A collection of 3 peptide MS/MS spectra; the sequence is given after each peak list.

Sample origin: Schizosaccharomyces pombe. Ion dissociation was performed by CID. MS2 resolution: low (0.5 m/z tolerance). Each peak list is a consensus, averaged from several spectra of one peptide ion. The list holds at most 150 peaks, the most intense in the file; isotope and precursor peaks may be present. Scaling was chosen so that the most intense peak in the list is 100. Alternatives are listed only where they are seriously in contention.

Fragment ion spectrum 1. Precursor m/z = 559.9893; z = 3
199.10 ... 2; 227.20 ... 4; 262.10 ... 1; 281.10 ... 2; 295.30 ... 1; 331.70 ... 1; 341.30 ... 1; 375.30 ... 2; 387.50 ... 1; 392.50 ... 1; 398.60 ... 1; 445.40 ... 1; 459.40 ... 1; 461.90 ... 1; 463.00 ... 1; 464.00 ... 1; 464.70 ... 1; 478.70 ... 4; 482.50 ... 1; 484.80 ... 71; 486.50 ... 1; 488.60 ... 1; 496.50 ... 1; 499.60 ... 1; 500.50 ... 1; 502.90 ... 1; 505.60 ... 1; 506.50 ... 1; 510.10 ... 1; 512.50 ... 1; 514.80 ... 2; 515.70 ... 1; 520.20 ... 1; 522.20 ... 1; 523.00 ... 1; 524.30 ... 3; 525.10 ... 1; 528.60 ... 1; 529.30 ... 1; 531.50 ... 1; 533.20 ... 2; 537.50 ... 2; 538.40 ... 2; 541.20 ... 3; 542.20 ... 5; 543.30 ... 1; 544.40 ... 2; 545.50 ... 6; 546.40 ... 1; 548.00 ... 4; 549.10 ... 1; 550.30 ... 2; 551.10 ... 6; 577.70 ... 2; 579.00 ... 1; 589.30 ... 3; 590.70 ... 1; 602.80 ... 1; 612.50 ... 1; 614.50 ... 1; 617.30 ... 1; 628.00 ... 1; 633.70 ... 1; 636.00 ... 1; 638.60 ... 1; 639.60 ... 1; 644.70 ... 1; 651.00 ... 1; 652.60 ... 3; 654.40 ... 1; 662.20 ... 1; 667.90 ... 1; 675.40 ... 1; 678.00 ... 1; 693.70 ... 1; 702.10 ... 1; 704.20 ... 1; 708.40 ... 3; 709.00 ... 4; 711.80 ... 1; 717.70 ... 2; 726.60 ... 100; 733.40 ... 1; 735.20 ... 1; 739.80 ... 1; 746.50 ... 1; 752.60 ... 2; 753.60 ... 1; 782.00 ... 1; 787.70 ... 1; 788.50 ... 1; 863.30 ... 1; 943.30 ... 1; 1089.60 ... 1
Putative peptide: LLPSILDHSLDVLSR (prob. 99%)
PTMs: none | Theoretical neutral mass: 1676.9461 Da
Matched peaks:
a_2: 199.10
b_2: 227.20
y_13+++: 484.80
b_5: 524.30
b_10++: 545.50
y_5: 589.30
b_12++: 652.60
b_13++: 709.00
y_13++: 726.60

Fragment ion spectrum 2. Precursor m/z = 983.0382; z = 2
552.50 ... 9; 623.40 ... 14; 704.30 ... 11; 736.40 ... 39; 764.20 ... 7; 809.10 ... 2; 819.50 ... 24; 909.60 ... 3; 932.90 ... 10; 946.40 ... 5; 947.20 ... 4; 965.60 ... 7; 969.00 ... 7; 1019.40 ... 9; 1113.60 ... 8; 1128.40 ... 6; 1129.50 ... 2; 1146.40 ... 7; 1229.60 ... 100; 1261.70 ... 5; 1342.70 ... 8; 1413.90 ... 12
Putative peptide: Q(-17.03)IDVIALPISIDPGFIDR (prob. 90%)
PTMs: cyclisation to pyroglutamate on Q1 | Theoretical neutral mass: 1964.0619 Da
Matched peaks:
b_5: 552.50
b_6: 623.40
y_6: 704.30
b_7: 736.40
y_14++: 764.20
y_7: 819.50
b_9: 946.40
y_9: 1019.40
y_11: 1229.60
b_12: 1261.70
y_12: 1342.70
y_13: 1413.90

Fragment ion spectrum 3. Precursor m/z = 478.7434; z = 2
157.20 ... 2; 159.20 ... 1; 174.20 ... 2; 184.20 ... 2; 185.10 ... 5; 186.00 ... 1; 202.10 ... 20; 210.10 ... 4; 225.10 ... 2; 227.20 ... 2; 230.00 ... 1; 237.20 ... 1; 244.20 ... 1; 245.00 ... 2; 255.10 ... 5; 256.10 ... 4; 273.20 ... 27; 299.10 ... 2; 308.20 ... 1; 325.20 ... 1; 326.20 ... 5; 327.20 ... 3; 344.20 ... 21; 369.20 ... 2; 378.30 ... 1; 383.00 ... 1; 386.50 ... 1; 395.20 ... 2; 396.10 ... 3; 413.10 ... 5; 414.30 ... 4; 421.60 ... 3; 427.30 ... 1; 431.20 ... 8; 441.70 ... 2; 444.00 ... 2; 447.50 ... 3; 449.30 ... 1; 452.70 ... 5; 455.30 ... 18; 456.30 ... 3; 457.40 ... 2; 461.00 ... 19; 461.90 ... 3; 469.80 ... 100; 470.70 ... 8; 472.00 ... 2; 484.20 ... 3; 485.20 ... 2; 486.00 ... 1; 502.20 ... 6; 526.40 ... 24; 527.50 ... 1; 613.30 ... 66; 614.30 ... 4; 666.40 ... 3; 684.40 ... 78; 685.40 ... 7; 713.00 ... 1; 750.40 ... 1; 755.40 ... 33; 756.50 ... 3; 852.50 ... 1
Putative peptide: NSAASAPGGPK (prob. 99%)
PTMs: none | Theoretical neutral mass: 955.4723 Da
Matched peaks:
a_2: 174.20
b_2-H2O: 184.20
b_2-NH3: 185.10
b_2: 202.10
b_3-H2O: 255.10
b_3: 273.20
b_4-H2O: 326.20
b_4: 344.20
b_5: 431.20
y_5: 455.30
y_5 isotope: 456.30
precursor-H2O++: 469.80
b_6-H2O: 484.20
b_6: 502.20
y_6: 526.40
y_6 isotope: 527.50
y_7: 613.30
y_7 isotope: 614.30
y_8-H2O: 666.40
y_8: 684.40
y_9: 755.40
y_9 isotope: 756.50